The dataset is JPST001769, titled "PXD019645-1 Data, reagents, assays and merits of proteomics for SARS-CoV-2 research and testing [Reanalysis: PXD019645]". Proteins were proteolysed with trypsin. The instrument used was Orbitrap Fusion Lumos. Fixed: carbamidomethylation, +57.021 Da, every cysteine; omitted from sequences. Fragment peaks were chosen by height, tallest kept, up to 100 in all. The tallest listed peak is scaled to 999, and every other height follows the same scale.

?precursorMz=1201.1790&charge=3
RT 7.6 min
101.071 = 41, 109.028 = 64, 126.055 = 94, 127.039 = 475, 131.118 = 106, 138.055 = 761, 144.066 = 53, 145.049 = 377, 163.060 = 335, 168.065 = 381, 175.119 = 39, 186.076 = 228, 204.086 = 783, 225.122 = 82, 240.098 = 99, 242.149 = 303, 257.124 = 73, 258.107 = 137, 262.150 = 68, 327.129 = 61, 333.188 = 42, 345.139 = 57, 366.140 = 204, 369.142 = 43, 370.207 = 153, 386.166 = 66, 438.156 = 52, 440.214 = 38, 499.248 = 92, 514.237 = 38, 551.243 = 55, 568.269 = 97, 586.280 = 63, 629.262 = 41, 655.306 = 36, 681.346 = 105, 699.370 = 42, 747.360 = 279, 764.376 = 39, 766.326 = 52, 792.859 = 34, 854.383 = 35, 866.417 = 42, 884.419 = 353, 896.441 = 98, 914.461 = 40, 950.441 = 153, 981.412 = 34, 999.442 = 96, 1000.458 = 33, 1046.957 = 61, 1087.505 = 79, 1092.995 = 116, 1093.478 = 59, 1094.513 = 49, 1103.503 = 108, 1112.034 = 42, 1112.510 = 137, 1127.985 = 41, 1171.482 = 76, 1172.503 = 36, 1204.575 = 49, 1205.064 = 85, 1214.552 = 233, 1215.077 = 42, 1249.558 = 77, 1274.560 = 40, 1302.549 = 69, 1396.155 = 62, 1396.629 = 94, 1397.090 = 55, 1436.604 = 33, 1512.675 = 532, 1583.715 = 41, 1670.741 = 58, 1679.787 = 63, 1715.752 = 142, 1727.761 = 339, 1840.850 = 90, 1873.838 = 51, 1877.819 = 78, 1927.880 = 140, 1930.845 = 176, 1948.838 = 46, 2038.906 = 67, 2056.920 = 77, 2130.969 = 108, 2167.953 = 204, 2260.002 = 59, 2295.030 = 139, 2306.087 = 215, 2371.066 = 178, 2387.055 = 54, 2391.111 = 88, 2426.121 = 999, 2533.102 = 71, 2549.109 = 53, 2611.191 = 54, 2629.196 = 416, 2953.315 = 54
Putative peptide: IQQESLGSAPLMGDDHPN(HexNAc2Hex6)ASR
Probability correct: 90%
Modified residues: an N-glycan of composition HexNAc2Hex6 on N18
Share of listed intensity explained: 45%
Cleavages seen: 11 of 20
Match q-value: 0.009
Observed mass: 3600.515 Da
Stretches of unproven order: I1-Q2, G7-A9, P10-D15, P17-N18
Annotation:
101.07 Q immonium
138.06 HexNAc fragment
144.07 HexNAc fragment
168.07 HexNAc-2H2O
175.12 y1
186.08 HexNAc-H2O
204.09 HexNAc
225.12 b2-NH3
240.10 int. QE-H2O
242.15 b2
257.12 int. QQ
258.11 int. QE
262.15 y2
327.13 int. QES-H2O
333.19 y3
345.14 int. QES
366.14 HexHexNAc
370.21 b3
386.17 int. QQE
499.25 b4
568.27 b5-H2O
586.28 b5
629.26 int. PLMGDD
655.31 y12++
681.35 y6
699.37 b6
854.38 y17-NH3++
896.44 b9-H2O
914.46 b9
1046.96 y20-NH3++
1112.03 Y0++
1396.16 Y3++
1679.79 b16
1873.84 b18-NH3
2426.12 Y1
2629.20 Y2
2953.32 Y4